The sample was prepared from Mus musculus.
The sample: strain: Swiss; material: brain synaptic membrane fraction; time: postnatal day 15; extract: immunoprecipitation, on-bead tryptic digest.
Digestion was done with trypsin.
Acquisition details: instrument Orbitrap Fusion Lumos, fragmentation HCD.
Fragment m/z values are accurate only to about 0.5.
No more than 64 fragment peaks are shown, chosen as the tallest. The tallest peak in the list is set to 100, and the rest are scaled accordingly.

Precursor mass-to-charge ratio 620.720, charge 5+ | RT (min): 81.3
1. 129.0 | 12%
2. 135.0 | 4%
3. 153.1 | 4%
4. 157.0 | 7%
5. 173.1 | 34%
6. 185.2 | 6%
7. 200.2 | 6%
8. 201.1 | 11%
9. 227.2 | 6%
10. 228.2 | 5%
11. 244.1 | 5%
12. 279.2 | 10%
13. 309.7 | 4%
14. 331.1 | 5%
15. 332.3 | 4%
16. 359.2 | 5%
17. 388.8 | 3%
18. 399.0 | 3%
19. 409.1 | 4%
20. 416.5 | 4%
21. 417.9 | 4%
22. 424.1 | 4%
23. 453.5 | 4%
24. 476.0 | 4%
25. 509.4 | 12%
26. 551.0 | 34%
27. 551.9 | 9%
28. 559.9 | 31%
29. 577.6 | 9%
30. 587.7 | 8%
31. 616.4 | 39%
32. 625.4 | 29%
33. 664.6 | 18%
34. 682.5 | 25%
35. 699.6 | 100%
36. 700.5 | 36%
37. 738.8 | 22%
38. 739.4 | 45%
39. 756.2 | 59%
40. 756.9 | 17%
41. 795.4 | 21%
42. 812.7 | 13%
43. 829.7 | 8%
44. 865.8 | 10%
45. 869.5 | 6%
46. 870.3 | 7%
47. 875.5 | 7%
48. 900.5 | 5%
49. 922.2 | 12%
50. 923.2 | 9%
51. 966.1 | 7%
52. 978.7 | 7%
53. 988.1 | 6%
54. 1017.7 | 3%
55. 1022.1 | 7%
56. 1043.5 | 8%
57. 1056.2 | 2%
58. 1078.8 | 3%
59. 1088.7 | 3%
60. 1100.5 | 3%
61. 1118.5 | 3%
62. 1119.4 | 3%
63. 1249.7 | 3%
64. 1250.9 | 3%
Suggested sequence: TSGHDHPDVATMLNILALVYRDQNKYK (99%)
Theoretical neutral mass: 3098.5608 Da; Matched intensity: 39%; Bonds covered: 8 of 26; Stretches of unproven order: T1-A10, A17-R21, D22-K27
Peak labels:
m/z 129.0: y1-18
m/z 509.4: b10^2
m/z 559.9: b11^2
m/z 625.4: b12^2
m/z 699.6: y11^2
m/z 738.8: b14^2
m/z 756.2: y12^2
m/z 795.4: y6
m/z 812.7: y13^2
m/z 869.5: y14^2
m/z 1100.5: b11-18
m/z 1118.5: b11
m/z 1249.7: b12
m/z 1250.9: b12+i